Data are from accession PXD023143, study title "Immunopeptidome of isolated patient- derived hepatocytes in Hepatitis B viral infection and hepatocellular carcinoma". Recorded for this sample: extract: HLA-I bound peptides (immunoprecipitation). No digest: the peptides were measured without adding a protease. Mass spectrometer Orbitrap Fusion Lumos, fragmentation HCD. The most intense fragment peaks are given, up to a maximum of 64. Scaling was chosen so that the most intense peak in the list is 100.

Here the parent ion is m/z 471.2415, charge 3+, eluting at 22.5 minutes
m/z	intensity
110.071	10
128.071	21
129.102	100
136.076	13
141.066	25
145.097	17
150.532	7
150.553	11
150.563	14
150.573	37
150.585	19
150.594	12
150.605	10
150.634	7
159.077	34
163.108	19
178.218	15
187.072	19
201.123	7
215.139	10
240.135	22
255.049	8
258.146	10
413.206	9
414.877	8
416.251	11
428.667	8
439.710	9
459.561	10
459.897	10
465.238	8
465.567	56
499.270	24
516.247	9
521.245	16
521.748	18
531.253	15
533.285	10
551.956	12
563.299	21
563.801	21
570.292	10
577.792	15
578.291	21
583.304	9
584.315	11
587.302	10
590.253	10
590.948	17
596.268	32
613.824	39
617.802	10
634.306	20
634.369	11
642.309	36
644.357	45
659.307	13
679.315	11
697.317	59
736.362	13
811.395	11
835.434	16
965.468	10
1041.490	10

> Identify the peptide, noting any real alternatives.
KEISEKTEREY (confident)

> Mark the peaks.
{"y(4)": 596.268, "y(5)": 697.317, "y(6)++": 413.206, "y(8)": 1041.490, "y(8)++": 521.245, "y(9)++": 577.792, "y(10)++": 642.309, "b(2)": 258.146, "b(5)": 587.302, "y(5)-H2O": 679.315, "b(2)-H2O": 240.135, "prec-H2O+++": 465.238, "prec-NH3+++": 465.567, "imm. Y": 136.076, "y(8)++ isotope": 521.748, "y(9)++ isotope": 578.291}

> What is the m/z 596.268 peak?
The ion observed at m/z 596.268 is y(4). It represents the last 4 residues (EREY), charge 1+.

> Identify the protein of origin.
Vacuolar protein sorting-associated protein 41 homolog (VPS41, P49754), residues 288 to 298.

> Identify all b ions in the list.
b2 and b5.

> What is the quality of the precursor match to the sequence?
The calculated value is m/z 471.2403, and the resulting error is +2.5 ppm.